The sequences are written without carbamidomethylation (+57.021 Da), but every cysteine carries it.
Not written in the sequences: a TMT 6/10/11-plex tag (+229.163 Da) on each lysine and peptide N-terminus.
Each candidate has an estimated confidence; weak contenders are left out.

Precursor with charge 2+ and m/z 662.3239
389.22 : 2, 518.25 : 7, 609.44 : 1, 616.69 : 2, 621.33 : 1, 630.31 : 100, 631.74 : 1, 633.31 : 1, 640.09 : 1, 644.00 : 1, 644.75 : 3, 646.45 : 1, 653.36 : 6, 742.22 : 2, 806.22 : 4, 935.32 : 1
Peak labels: no ion series assigned
Candidates, best first: unidentified

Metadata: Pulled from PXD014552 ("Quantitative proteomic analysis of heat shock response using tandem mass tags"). The biological source of the sample is Saccharomyces cerevisiae. Sample conditions: run type: fraction series; method: TMT 2-plex, multinotch SPS-MS3, Orbitrap Fusion; fraction: fraction 8. Fragment tolerance: 0.5 m/z.